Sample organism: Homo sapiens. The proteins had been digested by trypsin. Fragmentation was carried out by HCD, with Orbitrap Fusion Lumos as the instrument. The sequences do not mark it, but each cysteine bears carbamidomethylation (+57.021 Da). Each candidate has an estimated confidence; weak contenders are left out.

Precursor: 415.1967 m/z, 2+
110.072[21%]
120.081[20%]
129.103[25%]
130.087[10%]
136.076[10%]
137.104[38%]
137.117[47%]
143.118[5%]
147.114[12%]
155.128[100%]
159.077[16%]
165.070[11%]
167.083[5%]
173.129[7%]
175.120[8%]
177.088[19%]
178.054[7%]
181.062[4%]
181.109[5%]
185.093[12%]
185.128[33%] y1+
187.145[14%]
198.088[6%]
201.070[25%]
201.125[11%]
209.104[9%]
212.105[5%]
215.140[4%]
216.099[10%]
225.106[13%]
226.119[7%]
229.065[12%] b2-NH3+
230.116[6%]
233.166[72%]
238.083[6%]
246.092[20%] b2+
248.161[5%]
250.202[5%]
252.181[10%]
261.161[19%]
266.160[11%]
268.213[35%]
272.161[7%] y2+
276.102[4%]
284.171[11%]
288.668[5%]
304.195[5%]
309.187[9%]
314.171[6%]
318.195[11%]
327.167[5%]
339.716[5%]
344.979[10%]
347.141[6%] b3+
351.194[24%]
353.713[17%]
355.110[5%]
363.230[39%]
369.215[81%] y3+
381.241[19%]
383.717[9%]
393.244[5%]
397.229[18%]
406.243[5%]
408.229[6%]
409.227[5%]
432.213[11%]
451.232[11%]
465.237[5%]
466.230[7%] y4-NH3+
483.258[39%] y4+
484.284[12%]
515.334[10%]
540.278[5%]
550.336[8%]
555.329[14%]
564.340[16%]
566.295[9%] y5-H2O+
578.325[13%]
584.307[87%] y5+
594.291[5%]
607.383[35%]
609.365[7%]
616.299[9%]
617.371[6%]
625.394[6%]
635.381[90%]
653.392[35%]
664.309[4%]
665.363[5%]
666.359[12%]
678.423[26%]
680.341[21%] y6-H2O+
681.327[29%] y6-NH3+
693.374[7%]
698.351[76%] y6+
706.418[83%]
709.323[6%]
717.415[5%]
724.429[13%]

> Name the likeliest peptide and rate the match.
1. MNTNPSR[+10.0083] (prob. 99%)

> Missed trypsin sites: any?
Zero.

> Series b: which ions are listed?
b2 and b3.